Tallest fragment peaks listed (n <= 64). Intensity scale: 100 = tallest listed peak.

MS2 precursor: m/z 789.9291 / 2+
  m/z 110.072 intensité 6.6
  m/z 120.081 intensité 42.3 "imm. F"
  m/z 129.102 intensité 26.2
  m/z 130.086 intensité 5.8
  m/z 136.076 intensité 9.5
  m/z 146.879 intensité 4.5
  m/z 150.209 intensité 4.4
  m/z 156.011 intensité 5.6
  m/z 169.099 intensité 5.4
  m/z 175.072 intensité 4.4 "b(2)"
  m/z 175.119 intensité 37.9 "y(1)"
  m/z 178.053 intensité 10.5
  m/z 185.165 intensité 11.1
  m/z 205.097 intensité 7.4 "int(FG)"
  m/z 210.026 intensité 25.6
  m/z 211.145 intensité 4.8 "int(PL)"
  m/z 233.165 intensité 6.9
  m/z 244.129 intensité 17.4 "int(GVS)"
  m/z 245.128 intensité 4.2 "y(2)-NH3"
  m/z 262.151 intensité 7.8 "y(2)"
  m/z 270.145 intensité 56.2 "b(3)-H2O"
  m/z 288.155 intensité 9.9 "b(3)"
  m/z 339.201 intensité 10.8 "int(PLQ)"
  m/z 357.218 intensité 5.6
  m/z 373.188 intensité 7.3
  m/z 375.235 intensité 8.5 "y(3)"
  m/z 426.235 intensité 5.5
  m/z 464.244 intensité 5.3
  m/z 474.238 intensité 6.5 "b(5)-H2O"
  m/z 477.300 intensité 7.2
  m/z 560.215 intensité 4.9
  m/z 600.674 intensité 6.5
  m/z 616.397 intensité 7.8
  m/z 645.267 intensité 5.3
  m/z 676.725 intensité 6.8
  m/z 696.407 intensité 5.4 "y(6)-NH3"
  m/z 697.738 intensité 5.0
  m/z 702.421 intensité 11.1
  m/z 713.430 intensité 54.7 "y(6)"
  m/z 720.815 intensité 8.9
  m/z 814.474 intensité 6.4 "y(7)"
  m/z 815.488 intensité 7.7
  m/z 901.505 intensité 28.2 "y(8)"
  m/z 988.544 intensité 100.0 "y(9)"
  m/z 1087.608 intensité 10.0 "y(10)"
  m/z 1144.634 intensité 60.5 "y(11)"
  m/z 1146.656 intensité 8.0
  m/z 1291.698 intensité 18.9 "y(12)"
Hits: {"SSIFGVSSTPLQISR": "near certain"}
Modified residues: none | Chemical formula: C69H115N19O23 | Bonds covered: 11 of 14 | From protein: Protein FAM186A (FAM186A, A6NE01) | Residues: 1750-1764 | Protein's organism: Homo sapiens | Residues whose order the peaks leave open: P10-Q12

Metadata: The sample derives from Homo sapiens. Enzyme: trypsin. The fragments were produced by HCD.